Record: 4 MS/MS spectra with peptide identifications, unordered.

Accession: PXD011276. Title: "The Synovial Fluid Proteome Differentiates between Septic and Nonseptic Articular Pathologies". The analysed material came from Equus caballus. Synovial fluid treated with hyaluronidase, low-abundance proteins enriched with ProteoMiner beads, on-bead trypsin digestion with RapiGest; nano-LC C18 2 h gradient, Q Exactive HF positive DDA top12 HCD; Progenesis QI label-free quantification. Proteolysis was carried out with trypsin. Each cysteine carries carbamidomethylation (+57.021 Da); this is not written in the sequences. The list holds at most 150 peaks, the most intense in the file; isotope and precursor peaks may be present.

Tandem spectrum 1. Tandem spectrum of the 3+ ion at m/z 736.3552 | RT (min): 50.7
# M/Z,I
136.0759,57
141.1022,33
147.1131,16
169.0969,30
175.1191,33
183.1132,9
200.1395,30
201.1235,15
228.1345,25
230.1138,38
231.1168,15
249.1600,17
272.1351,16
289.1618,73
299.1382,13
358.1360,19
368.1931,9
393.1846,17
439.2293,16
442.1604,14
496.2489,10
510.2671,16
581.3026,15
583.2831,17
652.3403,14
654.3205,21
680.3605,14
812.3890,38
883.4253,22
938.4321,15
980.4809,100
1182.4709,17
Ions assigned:
y1: 175.1191
y4: 496.2489
y5: 583.2831
y6: 654.3205
y8: 812.3890
y9: 883.4253
y10: 980.4809
b5: 358.1360
b13: 938.4321
internal ASA: 230.1138
internal PGAAA: 368.1931
internal PGAAAA: 439.2293
Ranking:
  GGGDAPGAAAAAAAAFPASAASFSSR (0.90)
Modifications: none | From protein: Growth arrest specific 1 (GAS1, A0A9L0R3U8)

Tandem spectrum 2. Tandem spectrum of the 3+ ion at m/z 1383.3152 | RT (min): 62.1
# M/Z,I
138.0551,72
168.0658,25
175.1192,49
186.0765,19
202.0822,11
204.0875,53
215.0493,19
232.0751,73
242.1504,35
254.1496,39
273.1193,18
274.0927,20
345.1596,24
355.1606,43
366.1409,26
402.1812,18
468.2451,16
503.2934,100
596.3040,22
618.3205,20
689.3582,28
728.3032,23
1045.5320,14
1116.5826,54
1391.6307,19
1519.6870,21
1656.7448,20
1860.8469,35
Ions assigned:
y1: 175.1192
y4: 503.2934
y5: 618.3205
y6: 689.3582
y10: 1116.5826
y12: 1391.6307
y13: 1519.6870
y14: 1656.7448
y16: 1860.8469
b2: 232.0751
b3: 345.1596
b7-NH3: 728.3032
internal NS: 202.0822
internal LQ: 242.1504
internal NSA: 273.1193
internal PEQ: 355.1606
internal CLQ: 402.1812
internal PEQL: 468.2451
internal PEQLQ: 596.3040
Ranking:
  ACLQNSAIIATPEQLQAAYEDGFHQCDAGWLADQTVR (0.90)
Modifications: only the fixed ones | From protein: Aggrecan core protein (ACAN, F7C3C6)

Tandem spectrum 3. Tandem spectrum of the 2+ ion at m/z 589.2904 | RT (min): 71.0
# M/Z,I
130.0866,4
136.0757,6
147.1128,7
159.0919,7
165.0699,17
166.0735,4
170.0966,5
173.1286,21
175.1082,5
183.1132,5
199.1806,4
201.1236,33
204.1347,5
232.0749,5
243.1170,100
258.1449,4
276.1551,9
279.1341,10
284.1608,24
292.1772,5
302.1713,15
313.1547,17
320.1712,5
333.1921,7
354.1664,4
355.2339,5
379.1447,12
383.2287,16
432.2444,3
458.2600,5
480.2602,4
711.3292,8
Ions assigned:
y1: 147.1128
y2: 333.1921
y3: 480.2602
y4++: 276.1551
y5: 711.3292
b3: 354.1664
y1-NH3: 130.0866
immonium W: 159.0919
Ranking:
  [Gln->pyro-Glu]-QELICAFWK (0.90)
Modifications: cyclisation to pyroglutamate on the N-terminus

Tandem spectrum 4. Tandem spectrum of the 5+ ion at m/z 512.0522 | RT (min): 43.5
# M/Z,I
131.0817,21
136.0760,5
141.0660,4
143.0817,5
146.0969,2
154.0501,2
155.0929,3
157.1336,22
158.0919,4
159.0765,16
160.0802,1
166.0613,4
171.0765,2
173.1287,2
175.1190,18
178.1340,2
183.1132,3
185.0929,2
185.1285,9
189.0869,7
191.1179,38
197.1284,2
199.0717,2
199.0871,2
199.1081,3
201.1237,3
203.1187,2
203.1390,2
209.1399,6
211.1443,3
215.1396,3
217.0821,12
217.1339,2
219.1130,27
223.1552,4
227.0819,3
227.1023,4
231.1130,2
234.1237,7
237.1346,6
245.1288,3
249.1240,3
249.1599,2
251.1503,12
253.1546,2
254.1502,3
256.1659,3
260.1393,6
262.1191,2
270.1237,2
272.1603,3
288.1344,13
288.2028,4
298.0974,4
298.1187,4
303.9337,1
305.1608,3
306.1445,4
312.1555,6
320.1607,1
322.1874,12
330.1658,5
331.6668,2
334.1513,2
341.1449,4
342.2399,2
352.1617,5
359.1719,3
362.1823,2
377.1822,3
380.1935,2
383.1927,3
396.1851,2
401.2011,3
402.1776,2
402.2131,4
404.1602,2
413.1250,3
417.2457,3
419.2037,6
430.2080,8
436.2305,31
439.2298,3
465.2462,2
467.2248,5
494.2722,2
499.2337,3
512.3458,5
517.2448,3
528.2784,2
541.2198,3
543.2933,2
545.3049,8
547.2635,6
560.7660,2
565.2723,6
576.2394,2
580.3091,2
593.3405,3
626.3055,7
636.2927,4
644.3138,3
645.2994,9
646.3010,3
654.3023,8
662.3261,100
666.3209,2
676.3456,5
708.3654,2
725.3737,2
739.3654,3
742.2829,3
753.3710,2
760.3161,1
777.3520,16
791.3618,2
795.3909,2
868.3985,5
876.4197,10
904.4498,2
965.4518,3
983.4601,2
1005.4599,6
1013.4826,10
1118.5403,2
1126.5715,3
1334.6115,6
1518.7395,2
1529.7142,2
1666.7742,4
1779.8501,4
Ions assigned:
y1: 175.1190
y2: 322.1874
y3: 436.2305
y4: 565.2723
y5: 662.3261
y5++: 331.6668
y6: 777.3520
y7: 876.4197
y8: 1013.4826
y9: 1126.5715
y12: 1529.7142
y13: 1666.7742
b2: 159.0765
b3: 306.1445
b4: 377.1822
y1-NH3: 158.0919
y2-NH3: 305.1608
y3-NH3: 419.2037
y4-H2O: 547.2635
y5-H2O: 644.3138
y5-NH3: 645.2994
y11-H2O++: 676.3456
b2-H2O: 141.0660
b3-H2O: 288.1344
b4-H2O: 359.1719
b5-H2O: 430.2080
b6-H2O: 543.2933
a2: 131.0817
internal AA: 143.0817
internal AL-CO: 157.1336
internal LS-CO: 173.1287
internal LS-H2O: 183.1132
internal AL: 185.1285
internal SE-CO: 189.0869
internal FA-CO: 191.1179
internal SE-H2O: 199.0717
internal PE-CO: 199.1081
internal LS: 201.1237
internal HV-CO: 209.1399
internal SE: 217.0821
internal FA: 219.1130
internal LH-CO: 223.1552
internal PE: 227.1023
internal TF-H2O: 231.1130
internal NF-CO: 234.1237
internal HV: 237.1346
internal TF: 249.1240
internal LH: 251.1503
internal ALS-H2O: 254.1502
internal AAL: 256.1659
internal NF: 262.1191
internal ALS: 272.1603
internal HC: 298.0974
internal VDP: 312.1555
internal TFA: 320.1607
internal LSE: 330.1658
internal PEN: 341.1449
internal HVD: 352.1617
internal ELH-H2O: 362.1823
internal ELH: 380.1935
internal ALSE: 401.2011
internal CDK: 404.1602
internal HCD: 413.1250
internal LHVD: 465.2462
internal SELH: 467.2248
internal DKLH: 494.2722
internal CDKL: 517.2448
internal HCDK: 541.2198
b2 M+1: 160.0802
y5-NH3 M+1: 646.3010
Ranking:
  GTFAALSELHCDKLHVDPENFR (0.99)
Modifications: only the fixed ones | From protein: Hemoglobin subunit beta (HBB, P02062)